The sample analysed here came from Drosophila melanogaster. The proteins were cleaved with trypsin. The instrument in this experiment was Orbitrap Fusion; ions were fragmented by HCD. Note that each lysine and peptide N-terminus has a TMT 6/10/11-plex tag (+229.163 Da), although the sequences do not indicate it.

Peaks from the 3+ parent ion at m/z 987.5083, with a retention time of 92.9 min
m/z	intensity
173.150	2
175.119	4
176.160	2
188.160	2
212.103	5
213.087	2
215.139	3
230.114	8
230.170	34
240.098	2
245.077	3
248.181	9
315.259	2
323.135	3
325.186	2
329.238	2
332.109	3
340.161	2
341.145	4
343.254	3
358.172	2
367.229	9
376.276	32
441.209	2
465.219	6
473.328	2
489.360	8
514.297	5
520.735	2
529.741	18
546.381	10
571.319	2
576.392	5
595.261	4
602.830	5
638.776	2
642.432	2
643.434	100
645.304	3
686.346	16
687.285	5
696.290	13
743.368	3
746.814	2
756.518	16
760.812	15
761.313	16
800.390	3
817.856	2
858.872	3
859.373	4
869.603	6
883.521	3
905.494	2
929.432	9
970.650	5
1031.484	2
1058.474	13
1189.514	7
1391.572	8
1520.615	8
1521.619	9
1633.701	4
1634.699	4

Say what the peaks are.
y1 +K (376.276), y2 +I (489.360), y3 +G (546.381), y4 +P (643.434), y5 +L (756.518), y6 +L (869.603), y7 +T (970.650), b1 +H (367.229), b2 +F (514.297), b3 +G (571.319), b4 +D (686.346), b5 +G (743.368), b6 +G (800.390), b7 +E (929.432), b7^2 (465.219), b8 +E (1058.474), b8^2 (529.741), b9 +M (1189.514), b9^2 (595.261), b10^2 +S (638.776), b11 +D (1391.572), b11^2 (696.290), b12 +E (1520.615), b12^2 (760.812), b13 +I (1633.701), b8-H2O^2 (520.735), b11-H2O^2 (687.285), b14-H2O^2 (858.872), int TQ-H2O (212.103), int IT (215.139), int TQ (230.114), int DE (245.077), int SDE (332.109), int TQQ-H2O (340.161), int TQQ (358.172), tag ion (230.170), b12^2 iso1 (761.313), b14-H2O^2 iso1 (859.373), b12 iso1 (1521.619), b13 iso1 (1634.699)

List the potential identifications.
HFGDGGEEMSDEITQQTLLPGIK, probability 99%

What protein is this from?
Transcription elongation factor SPT5 (Spt5, Q9V460), residues 190 to 212.

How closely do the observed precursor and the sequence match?
The calculated m/z is 987.5074, so the error is +0.9 ppm.

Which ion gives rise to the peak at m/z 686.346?
m/z 686.346 is assigned as b4, that is, the first 4 residues (HFGD), charge 1+.